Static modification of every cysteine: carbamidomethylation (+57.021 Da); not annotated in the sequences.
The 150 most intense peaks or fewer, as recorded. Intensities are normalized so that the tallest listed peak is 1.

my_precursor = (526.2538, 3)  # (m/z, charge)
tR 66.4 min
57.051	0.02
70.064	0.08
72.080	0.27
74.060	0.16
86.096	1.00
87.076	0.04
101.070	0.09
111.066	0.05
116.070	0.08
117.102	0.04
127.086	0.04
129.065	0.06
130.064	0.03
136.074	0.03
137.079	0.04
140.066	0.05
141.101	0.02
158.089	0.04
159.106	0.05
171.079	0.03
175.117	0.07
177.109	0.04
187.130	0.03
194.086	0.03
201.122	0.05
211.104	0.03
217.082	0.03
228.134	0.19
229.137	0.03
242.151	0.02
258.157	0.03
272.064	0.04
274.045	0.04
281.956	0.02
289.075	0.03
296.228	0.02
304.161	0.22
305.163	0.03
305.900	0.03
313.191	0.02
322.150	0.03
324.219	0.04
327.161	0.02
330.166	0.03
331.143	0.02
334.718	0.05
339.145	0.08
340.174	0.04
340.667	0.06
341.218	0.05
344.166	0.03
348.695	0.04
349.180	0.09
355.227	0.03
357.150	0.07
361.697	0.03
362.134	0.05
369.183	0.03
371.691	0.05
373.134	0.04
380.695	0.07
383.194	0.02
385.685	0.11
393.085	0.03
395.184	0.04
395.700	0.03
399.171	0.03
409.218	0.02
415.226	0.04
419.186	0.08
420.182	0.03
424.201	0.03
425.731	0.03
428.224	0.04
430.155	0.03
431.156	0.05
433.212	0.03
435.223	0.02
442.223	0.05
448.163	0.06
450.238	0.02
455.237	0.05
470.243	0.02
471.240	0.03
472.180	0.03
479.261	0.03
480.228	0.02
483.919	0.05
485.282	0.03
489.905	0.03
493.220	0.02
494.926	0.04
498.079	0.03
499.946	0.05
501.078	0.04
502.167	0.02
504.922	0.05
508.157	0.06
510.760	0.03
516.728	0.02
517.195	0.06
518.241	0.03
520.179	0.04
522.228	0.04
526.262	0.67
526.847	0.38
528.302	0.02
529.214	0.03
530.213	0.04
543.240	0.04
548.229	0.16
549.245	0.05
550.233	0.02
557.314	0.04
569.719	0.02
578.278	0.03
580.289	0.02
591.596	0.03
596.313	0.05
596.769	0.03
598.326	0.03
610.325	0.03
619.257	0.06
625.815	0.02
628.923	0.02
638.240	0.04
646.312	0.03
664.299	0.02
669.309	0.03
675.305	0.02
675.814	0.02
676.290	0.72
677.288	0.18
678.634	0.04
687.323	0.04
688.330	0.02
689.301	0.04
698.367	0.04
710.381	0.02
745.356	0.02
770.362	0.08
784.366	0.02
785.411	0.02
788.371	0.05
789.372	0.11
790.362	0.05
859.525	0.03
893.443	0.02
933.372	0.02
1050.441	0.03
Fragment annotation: immonium L/I 86.096 | y6 676.290 | immonium V 72.080 | y2 304.161 | b2 228.134 | y6 13C 677.288 | immonium T 74.060 | y4 548.229 | y7 789.372 | immonium Q 101.070 | b6-H2O 770.362 | y3 419.186 | y1 175.117 | int(GA) 129.065 | int(WCT) 448.163 | y5 619.257 | b6 788.371 | b3 341.218 | b5 687.323 | y7(2+) 395.184 | int(QLW) 428.224 | y4-H2O 530.213 | y1-NH3 158.089 | int(GAED) 373.134 | b5-H2O 669.309 | y9 1050.441 | b2-NH3 211.104 | int(WCT-H2O) 430.155 | b2 13C 229.137 | y2 13C 305.163 | int(QL) 242.151 | y9-H2O(2+) 516.728 | y11(2+) 675.305 | b5 13C 688.330
Candidates, best first:
* VQLWCTIGAEDER (99%)
Formula: C67H105N19O23S
Calculated mass: 1575.7351 Da
Error: +2.8 ppm
Share of listed intensity explained: 44%
Backbone bonds with an ion: 11 of 12
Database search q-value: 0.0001

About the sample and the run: Taxon: Haloferax mediterranei ATCC 33500. Experimental condition: strain: R-4 (ATCC 33500); material: membrane fraction (detergent micelles); genotype: wild type; treatment: anaerobic with 50 mM nitrate (denitrifying); time: 6 days anaerobic incubation; medium: 20% salt water with 0.5% yeast extract; extract: Triton X-100 solubilised membrane proteins; method: reversed-phase peptide LC, positive ESI QTOF, Auto MS/MS. The digest was prepared with trypsin. Acquired with CID fragmentation.